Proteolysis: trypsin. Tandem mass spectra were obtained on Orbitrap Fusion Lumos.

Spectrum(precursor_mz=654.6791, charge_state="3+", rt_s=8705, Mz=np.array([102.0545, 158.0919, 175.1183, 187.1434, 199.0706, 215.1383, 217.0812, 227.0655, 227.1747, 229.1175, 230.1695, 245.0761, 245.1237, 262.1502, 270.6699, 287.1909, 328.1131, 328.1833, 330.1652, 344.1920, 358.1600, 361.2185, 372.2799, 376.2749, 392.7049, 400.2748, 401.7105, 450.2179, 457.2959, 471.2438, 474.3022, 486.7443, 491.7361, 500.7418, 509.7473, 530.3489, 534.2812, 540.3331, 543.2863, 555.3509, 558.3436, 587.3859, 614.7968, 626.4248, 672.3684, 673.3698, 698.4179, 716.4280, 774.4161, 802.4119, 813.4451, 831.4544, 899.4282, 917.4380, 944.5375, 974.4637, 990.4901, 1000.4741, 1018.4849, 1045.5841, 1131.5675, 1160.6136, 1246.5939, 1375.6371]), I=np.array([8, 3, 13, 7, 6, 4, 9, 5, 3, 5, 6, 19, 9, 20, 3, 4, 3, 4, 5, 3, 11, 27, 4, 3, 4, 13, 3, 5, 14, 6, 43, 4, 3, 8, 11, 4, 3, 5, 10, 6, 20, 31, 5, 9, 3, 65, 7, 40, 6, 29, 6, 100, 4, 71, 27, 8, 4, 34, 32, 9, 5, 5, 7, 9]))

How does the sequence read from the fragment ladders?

A precursor at m/z 654.6791 with charge 3+ means a neutral mass of 1961.015 Da.

The y ladder begins at 19.018 (water plus a proton) and is read from the C-terminus:
y1 175.1183: +156.1005 = R
y2 262.1502: +87.0319 = S
y3 361.2185: +99.0683 = V
y4 474.3022: +113.0837 = L/I
y5 587.3859: +113.0837 = L/I
y6 716.4280: +129.0421 = E
y7 831.4544: +115.0264 = D
y8 944.5375: +113.0831 = L/I
y9 1045.5841: +101.0466 = T
y10 1160.6136: +115.0295 = D
Taking the last y ion from MH+ leaves 801.41 = a gap, left open

The b ladder begins at 1.007 (a proton) and is read from the N-terminus:
b1 287.1909: +286.1836 = G with the terminal +229.16
b2 400.2748: +113.0839 = L/I
b3 457.2959: +57.0211 = G
b4 558.3436: +101.0477 = T
b5 673.3698: +115.0262 = D
b6 802.4119: +129.0421 = E
b7 917.4380: +115.0261 = D
b8 1018.4849: +101.0469 = T
b9 1131.5675: +113.0826 = L/I
b10 1246.5939: +115.0264 = D
b11 1375.6371: +129.0432 = E

We match the spectrum to (+229.16)-GLGTDEDTLDEILVSR, calculated mass 1961.016 Da. Telling L from I takes more than these masses.

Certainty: firm, 99%
Peak labels:
* 102.0545 = E immonium
* 158.0919 = y1-17
* 175.1183 = y1
* 187.1434 = internal TL-28
* 199.0706 = internal TD-18
* 215.1383 = internal TL
* 217.0812 = internal TD
* 227.0655 = internal DE-18
* 227.1747 = internal IL
* 229.1175 = internal LD
* 230.1695 = cleaved tag
* 245.0761 = internal DE
* 245.1237 = y2-17
* 262.1502 = y2
* 287.1909 = b1
* 330.1652 = internal DTL
* 344.1920 = y3-17
* 358.1600 = internal LDE
* 361.2185 = y3
* 372.2799 = a2
* 400.2748 = b2
* 457.2959 = b3
* 471.2438 = internal LDEI
* 474.3022 = y4
* 530.3489 = a4
* 540.3331 = b4-18
* 558.3436 = b4
* 587.3859 = y5
* 673.3698 = b5
* 698.4179 = y6-18
* 716.4280 = y6
* 774.4161 = a6
* 802.4119 = b6
* 813.4451 = y7-18
* 831.4544 = y7
* 899.4282 = b7-18
* 917.4380 = b7
* 944.5375 = y8
* 990.4901 = a8
* 1000.4741 = b8-18
* 1018.4849 = b8
* 1045.5841 = y9
* 1131.5675 = b9
* 1160.6136 = y10
* 1246.5939 = b10
* 1375.6371 = b11